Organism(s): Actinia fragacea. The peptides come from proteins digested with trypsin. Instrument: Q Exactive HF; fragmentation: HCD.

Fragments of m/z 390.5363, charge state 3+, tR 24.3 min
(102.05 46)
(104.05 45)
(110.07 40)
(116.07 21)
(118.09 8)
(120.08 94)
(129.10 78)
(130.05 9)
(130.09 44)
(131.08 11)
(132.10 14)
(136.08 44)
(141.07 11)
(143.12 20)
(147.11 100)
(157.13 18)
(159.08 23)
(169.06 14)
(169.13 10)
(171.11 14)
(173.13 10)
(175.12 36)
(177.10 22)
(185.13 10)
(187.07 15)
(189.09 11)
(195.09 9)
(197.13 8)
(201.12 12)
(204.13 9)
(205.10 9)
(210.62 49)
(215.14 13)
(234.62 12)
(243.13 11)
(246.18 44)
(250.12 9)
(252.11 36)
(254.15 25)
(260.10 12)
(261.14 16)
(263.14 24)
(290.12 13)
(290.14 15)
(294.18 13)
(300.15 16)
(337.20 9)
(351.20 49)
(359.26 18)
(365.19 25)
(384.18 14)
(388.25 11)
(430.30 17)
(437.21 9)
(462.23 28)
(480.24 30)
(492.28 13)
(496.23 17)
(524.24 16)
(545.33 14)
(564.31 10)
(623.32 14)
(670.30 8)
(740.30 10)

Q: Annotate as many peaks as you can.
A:
147.11 y1
129.10 y1-H2O
102.05 imm. E
104.05 imm. M
130.09 y1-NH3
246.18 y2
110.07 imm. H
252.11 b3
365.19 b4
359.26 y3
496.23 b5
430.30 y4
300.15 internal DAI
545.33 y5
740.30 b7
337.20 a4

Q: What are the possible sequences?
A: GGHLMEDAIVK [0.99]

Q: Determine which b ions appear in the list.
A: b3, b4, b5 and b7.

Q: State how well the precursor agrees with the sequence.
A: The m/z should be 390.5376 in theory, so the error is -3.4 ppm.